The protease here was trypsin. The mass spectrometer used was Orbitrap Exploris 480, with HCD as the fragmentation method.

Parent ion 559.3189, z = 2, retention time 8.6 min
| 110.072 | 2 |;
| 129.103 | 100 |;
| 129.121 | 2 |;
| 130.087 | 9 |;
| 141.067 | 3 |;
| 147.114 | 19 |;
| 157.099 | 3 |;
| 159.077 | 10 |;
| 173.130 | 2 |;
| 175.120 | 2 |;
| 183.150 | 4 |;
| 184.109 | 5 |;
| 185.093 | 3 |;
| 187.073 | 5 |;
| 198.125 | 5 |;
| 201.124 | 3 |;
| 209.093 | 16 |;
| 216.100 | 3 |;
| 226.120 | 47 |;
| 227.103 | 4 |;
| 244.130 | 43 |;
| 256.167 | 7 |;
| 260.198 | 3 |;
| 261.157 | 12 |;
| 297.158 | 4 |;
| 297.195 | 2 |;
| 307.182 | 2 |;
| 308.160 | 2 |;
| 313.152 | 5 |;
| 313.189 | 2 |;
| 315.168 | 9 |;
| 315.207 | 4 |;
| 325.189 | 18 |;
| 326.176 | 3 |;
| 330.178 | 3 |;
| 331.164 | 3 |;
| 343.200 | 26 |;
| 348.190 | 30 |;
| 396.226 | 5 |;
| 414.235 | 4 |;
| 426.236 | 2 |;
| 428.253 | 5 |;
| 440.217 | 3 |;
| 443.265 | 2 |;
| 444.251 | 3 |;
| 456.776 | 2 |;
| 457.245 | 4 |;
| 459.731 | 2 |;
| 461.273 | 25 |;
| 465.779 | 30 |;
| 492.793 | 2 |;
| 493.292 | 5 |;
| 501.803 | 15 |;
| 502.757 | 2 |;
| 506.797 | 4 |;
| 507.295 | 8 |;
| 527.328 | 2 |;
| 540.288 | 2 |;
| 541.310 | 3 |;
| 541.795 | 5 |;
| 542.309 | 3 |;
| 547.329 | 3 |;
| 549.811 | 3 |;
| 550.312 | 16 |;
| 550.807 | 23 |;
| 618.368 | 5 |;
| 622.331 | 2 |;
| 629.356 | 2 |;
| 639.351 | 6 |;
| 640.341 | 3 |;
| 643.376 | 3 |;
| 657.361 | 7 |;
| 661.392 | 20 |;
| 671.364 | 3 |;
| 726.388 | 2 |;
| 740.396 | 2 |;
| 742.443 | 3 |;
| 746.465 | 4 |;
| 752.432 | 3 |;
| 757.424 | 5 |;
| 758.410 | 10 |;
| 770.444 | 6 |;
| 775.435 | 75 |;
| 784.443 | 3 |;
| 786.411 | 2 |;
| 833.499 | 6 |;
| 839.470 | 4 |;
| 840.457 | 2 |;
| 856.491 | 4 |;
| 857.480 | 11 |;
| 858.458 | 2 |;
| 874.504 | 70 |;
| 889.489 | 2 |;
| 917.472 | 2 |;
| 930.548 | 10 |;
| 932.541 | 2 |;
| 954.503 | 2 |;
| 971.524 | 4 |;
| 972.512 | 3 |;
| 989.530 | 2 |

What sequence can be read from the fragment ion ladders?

Precursor: m/z 559.3189; charge: 2+; neutral mass: 1116.623 Da.

The y-ion series, read from the C-terminus, with a start of 19.018 (water plus a proton):
y1 147.114: +128.096 = K
y2 261.157: +114.043 = N
y3 348.190: +87.033 = S
y4 461.273: +113.083 = L/I
y6 661.392: +200.119 = a gap that could be L/I + S, or T + V
y7 775.435: +114.043 = N
y8 874.504: +99.069 = V
Subtracting the last y ion from MH+: 243.13 = a gap that could be D + K, or R + S

b series | from N-terminus | start H+ (1.007):
b2 244.130: +243.123 = a gap that could be D + K, or R + S
b3 343.200: +99.070 = V
b4 457.245: +114.045 = N
b6 657.361: +200.116 = a gap that could be L/I + S, or T + V
b7 770.444: +113.083 = L/I
b8 857.480: +87.036 = S
b9 971.524: +114.044 = N
End of the b ladder to MH+ - H2O: 128.10 = K

Combined: [243.123 Da]VN[200.116 Da]LSNK. These steps give only the mass of each gap. Mass does not tell L from I, so L stands for either.

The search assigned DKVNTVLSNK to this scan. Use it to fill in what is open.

- DK: calculated 243.122, observed 243.123
- TV: calculated 200.116, observed 200.116
Peptide mass: 1116.614 Da (calculated).

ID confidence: 99%
Fragment matches: 129.103 is y1-H2O, 775.435 is y7, 874.504 is y8, 226.120 is b2-H2O, 244.130 is b2, 348.190 is y3, 343.200 is b3, 461.273 is y4, 550.807 is precursor-NH3²⁺, 661.392 is y6, 147.114 is y1, 325.189 is b3-H2O, 550.312 is precursor-H2O²⁺, 501.803 is y9²⁺, 261.157 is y2, 857.480 is b8, 758.410 is y7-NH3, 315.168 is int. VNT, 130.087 is y1-NH3, 657.361 is b6, 639.351 is b6-H2O, 770.444 is b7, 428.253 is int. NTVL, 757.424 is y7-H2O, 493.292 is y9-NH3²⁺, 297.158 is int. VNT-H2O, 315.207 is a3, 839.470 is b8-H2O, 227.103 is b2-NH3, 856.491 is y8-H2O, 414.235 is int. VNTV, 971.524 is b9, 457.245 is b4, 440.217 is b4-NH3, 331.164 is y3-NH3, 752.432 is b7-H2O, 201.124 is int. TV, 326.176 is b3-NH3, 216.100 is int. NT, 330.178 is y3-H2O, 444.251 is y4-NH3, 643.376 is y6-H2O, 840.457 is b8-NH3, 173.130 is int. TV-CO, 492.793 is y9-H2O²⁺, 443.265 is y4-H2O, 954.503 is b9-NH3
Likely interfering peptide: GEPSKAGVMLK, 2+, precursor 558.81. Ions: 187.073 is b2, 260.198 is y2, 547.329 is y5, 618.368 is y6, 746.465 is y7, 833.499 is y8, 930.548 is y9